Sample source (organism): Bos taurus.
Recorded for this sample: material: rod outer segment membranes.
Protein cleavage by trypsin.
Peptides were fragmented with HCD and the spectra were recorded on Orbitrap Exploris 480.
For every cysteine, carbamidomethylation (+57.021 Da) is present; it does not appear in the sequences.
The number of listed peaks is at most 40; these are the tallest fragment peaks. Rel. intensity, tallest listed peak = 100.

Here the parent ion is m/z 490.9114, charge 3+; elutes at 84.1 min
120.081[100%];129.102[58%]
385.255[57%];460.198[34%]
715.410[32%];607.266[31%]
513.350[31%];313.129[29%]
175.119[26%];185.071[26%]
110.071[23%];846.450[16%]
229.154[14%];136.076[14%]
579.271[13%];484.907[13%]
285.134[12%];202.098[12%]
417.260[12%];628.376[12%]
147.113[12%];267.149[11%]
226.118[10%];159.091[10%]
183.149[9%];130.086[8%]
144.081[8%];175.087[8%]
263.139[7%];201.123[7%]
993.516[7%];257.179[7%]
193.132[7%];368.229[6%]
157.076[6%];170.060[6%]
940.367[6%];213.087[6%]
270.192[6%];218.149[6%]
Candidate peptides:
- WQFFM[Oxidation]SDKPLR, probability 55%
- W[Oxidation]QFFMSDKPLR, probability 40%
Protein match: S-arrestin (SAG, P08168)
Fragment ions, assuming the first:
120.081,F immonium
159.091,W immonium
175.119,y1
193.132,y3++
257.179,y4++
270.192,y2-H2O
368.229,y3-NH3
385.255,y3
484.907,p-H2O+++
513.350,y4
628.376,y5
715.410,y6
940.367,b7-H2O